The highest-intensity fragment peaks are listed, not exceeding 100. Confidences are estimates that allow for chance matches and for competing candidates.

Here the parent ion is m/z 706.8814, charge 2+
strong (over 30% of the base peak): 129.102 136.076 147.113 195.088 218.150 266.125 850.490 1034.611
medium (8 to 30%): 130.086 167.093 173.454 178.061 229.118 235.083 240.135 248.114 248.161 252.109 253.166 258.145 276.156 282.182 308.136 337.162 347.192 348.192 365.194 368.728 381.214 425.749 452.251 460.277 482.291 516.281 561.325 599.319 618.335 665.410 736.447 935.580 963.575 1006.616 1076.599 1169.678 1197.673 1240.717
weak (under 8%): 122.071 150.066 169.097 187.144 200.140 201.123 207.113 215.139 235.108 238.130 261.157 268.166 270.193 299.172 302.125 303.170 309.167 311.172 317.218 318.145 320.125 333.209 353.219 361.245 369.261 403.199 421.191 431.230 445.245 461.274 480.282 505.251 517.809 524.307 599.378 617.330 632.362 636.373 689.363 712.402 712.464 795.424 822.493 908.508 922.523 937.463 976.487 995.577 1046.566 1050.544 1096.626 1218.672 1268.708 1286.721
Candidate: GHAAPAIYATLAEK 0.99
Mass error: +1.6 ppm | Bonds covered: 11 of 13 | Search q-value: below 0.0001 | Protein: Transketolase, thiamine diphosphate binding domain protein (tkt, D5RFZ0) | Protein positions: 68-81 | Organism: Fusobacterium nucleatum | Residues whose order the peaks leave open: G1-H2, P5-A6
Explained peaks:
266.125 b3
195.088 b2
136.076 immonium Y
147.113 y1
129.102 y1-18
337.162 b4
167.093 a2
130.086 y1-17
1076.599 y10
348.192 AIY internal
282.182 PAI internal
248.114 b3-18
258.145 y2-18
561.325 y5
618.335 b7
240.135 AAP internal
347.192 y3
516.281 PAIYA internal
276.156 y2
460.277 y4
617.330 PAIYAT internal
795.424 y7
309.167 a4
632.362 y6
1218.672 y12
445.245 PAIY internal
353.219 APAI internal
908.508 y8
311.172 AAPA internal
238.130 a3
505.251 b6

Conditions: The analysed material came from Fusobacterium nucleatum subsp. nucleatum ATCC 23726. Sample conditions: strain: ATCC 23726; material: cells; genome: NZ_CP028109.1. Digestion protease: trypsin. Fragmentation by HCD; spectra measured on Orbitrap Fusion.